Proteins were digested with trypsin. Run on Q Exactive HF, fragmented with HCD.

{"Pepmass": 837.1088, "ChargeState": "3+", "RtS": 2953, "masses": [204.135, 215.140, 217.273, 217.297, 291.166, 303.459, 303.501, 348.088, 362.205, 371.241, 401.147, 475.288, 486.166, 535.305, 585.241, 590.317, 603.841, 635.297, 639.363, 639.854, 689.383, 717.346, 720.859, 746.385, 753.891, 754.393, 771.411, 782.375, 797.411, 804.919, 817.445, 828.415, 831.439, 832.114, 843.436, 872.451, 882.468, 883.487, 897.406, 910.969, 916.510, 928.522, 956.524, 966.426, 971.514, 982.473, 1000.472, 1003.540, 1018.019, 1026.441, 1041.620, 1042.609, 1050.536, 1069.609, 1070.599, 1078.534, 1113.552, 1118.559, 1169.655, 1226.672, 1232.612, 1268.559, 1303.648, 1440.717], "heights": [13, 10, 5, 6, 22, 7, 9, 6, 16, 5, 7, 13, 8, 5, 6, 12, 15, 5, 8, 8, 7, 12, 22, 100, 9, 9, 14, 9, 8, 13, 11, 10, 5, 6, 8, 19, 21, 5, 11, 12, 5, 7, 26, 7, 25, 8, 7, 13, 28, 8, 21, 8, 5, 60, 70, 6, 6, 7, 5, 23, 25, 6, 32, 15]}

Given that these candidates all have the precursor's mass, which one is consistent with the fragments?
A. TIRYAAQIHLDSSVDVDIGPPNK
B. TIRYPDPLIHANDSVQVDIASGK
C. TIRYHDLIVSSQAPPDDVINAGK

TIRYPDPLIHANDSVQVDIASGK, candidate B. Matches (b and y ions) = 2 for A, 28 for B and 3 for C.

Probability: 0.99
Peaks accounted for:
| m/z | ion |
|---|---|
| 204.135 | y2+ |
| 215.140 | b2+ |
| 291.166 | y3+ |
| 362.205 | y4+ |
| 371.241 | b3+ |
| 475.288 | y5+ |
| 535.305 | b9++ |
| 590.317 | y6+ |
| 603.841 | b10++ |
| 639.363 | b11++ |
| 689.383 | y7+ |
| 720.859 | y14++ |
| 746.385 | b6+ |
| 753.891 | b13++ |
| 754.393 | b13++ M+1 |
| 797.411 | b14++ |
| 817.445 | y8+ |
| 831.439 | precursor-NH3+++ |
| 843.436 | b7+ |
| 882.468 | y17++ |
| 910.969 | b16++ |
| 916.510 | y9+ |
| 928.522 | a8+ |
| 956.524 | b8+ |
| 1003.540 | y10+ |
| 1018.019 | b18++ |
| 1069.609 | b9+ |
| 1118.559 | y11+ |
| 1232.612 | y12+ |
| 1303.648 | y13+ |
| 1440.717 | y14+ |
Likely interfering peptide: EIETYHNLLEGGQEDFESSGAGK (3+, m/z 837.38): y7+ 635.297, b8+ 1000.472, y10+ 1026.441, b9+ 1113.552